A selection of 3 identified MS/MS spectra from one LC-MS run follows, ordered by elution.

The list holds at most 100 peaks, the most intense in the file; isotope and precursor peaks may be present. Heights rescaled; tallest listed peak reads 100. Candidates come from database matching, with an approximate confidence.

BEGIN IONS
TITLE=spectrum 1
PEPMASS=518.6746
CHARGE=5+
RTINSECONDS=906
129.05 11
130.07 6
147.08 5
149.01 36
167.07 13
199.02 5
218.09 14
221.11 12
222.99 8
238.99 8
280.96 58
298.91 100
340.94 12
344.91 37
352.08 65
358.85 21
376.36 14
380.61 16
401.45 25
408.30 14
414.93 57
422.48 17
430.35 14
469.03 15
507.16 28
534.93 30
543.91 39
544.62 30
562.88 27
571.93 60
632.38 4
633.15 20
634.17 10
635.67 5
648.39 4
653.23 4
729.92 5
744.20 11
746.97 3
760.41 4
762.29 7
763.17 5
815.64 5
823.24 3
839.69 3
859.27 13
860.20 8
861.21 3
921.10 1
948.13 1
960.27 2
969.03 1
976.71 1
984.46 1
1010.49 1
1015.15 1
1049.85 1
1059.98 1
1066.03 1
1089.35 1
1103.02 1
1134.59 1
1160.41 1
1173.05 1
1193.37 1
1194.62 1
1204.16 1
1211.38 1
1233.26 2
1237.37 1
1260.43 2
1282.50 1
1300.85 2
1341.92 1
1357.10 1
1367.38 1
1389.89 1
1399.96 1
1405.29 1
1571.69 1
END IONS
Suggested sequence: FRRPFRPRPPPPQTPEGGDGEAK
Assignment confidence: confident, 99%
Close rivals: n/a
Calculated monoisotopic mass: 2588.3360 Da
Residues whose order the peaks leave open: F1-P10, G17-E21
Fragment annotation: 147.08 (y1); 218.09 (y2); 633.15 (y7); 762.29 (y8); 859.27 (y9); 430.35 (y9++); 544.62 (y11++); 1282.50 (y13); 469.03 (b11+++); 815.64 (b13++); 543.91 (b13+++); 653.23 (b16+++); 129.05 (y1-H2O); 744.20 (y8-H2O); 729.92 (y15-H2O++); 634.17 (y7 isotope); 763.17 (y8 isotope); 860.20 (y9 isotope)

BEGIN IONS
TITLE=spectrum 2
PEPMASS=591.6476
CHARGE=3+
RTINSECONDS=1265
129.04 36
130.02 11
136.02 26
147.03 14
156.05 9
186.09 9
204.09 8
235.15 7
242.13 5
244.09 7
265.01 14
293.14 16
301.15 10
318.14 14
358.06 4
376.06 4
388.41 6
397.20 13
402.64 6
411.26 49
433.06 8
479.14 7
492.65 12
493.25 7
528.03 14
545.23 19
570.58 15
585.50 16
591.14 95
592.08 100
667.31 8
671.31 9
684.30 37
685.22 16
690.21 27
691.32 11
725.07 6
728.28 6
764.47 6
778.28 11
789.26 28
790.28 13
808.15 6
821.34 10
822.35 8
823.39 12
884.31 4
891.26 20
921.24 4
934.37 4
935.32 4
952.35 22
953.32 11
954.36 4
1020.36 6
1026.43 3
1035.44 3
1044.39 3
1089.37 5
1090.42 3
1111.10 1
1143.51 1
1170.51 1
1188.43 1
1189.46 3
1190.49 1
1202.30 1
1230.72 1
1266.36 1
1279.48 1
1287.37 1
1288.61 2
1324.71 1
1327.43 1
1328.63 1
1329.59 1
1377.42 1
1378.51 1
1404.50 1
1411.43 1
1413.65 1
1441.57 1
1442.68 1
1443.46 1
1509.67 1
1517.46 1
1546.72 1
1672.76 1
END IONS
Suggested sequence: KGQTAVVHYVGSLDNGK
Assignment confidence: confident, 99%
Close rivals: n/a
Calculated monoisotopic mass: 1771.9217 Da
Taxon: Xenopus laevis
Residues whose order the peaks leave open: Q3-A5, S12-L13
Fragment annotation: 147.03 (y1); 204.09 (y2); 318.14 (y3); 433.06 (y4); 690.21 (y7); 789.26 (y8); 952.35 (y9); 1089.37 (y10); 545.23 (y10++); 1188.43 (y11); 823.39 (y16++); 186.09 (b2); 244.09 (b5++); 293.14 (b6++); 684.30 (b7); 821.34 (b8); 411.26 (b8++); 492.65 (b9++); 570.58 (b11++); 728.28 (b14++); 129.04 (y1-H2O); 301.15 (y3-NH3); 934.37 (y9-H2O); 1170.51 (y11-H2O); 667.31 (b7-NH3); 397.20 (b4-H2O or y11+++); 671.31 (b13++ or y13-NH3++); 585.50 (prec-H2O+++); 136.02 (imm Y); 685.22 (b7 isotope); 691.32 (y7 isotope); 790.28 (y8 isotope); 953.32 (y9 isotope); 1090.42 (y10 isotope)

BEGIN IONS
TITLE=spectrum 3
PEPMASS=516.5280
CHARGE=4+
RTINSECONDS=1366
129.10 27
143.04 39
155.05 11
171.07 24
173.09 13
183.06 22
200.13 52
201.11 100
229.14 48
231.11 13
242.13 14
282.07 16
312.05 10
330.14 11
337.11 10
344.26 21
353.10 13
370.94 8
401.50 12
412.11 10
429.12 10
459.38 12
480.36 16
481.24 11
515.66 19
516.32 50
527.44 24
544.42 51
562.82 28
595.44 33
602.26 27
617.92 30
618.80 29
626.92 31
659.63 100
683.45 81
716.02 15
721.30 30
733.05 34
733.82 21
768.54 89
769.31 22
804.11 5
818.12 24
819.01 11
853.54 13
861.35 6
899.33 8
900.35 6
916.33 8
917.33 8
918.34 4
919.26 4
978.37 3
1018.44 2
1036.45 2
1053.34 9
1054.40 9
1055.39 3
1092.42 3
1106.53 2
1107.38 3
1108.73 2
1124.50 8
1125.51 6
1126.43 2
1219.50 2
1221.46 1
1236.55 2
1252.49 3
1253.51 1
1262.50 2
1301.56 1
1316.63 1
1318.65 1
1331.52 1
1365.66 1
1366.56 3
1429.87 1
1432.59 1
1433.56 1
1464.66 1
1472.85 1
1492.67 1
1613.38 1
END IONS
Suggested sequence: VEEAVAVLQAHQAKENAQK
Assignment confidence: confident, 99%
Close rivals: n/a
Calculated monoisotopic mass: 2062.0807 Da
Residues whose order the peaks leave open: V1-E2, Q12-E15, N16-K19
Fragment annotation: 231.11 (y4++); 916.33 (y8); 1053.34 (y9); 527.44 (y9++); 1124.50 (y10); 562.82 (y10++); 1252.49 (y11); 626.92 (y11++); 1365.66 (y12); 683.45 (y12++); 733.05 (y13++); 768.54 (y14++); 818.12 (y15++); 853.54 (y16++); 229.14 (b2); 429.12 (b4); 129.10 (y1-H2O); 899.33 (y8-NH3); 1036.45 (y9-NH3); 617.92 (y11-H2O++); 201.11 (a2); 330.14 (a3); 1125.51 (y10 isotope); 1253.51 (y11 isotope)

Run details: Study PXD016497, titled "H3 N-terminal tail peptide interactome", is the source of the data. Species: Xenopus laevis. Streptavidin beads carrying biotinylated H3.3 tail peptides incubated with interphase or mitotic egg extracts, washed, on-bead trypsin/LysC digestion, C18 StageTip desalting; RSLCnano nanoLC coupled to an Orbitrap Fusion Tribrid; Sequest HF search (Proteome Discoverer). Sample details: material: egg extract; extract: biotinylated H3.3 N-terminal tail peptide pull-down, streptavidin beads. Proteins were cut into peptides with trypsin. Fragmentation technique: HCD. Low-resolution MS/MS; allow 0.5 m/z on fragment masses.